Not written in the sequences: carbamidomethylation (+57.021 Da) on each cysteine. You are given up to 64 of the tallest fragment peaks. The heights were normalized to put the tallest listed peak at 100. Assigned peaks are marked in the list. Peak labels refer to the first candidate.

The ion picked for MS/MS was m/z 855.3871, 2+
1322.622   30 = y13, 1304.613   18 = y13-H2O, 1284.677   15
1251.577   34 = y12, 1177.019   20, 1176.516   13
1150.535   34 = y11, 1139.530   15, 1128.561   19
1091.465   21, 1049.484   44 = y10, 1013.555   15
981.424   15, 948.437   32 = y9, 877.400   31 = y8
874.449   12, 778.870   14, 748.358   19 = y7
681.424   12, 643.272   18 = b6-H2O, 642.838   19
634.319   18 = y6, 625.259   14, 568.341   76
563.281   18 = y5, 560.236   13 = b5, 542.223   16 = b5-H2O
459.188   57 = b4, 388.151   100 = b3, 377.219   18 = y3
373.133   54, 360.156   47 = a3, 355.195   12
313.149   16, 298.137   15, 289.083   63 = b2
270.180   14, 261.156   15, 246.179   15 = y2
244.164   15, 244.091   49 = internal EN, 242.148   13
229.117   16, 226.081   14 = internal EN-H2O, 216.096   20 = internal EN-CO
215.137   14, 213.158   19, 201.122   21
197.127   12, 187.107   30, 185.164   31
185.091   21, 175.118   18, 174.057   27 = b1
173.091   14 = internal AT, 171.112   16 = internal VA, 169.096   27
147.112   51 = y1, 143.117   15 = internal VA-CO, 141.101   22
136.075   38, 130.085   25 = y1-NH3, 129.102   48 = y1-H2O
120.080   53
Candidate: [Acetyl]-MDVATTTAENAGEMVK
Match confidence: near certain
Modified residues: acetylation on the N-terminus; Chemical formula: C69H116N18O28S2; Theoretical neutral mass: 1708.7648 Da; Precursor mass error: -3.0 ppm; Cleavages seen: 14 of 15; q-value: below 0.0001; Organism: Sparus aurata; Observed mass: 1708.760 Da; Order taken from the database: G12-E13

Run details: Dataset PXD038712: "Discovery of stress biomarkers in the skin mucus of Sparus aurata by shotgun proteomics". This sample is of Sparus aurata origin. Recorded for this sample: material: skin mucus; treatment: hypoxia. Peptides were produced with trypsin as the protease. Instrument | Q Exactive.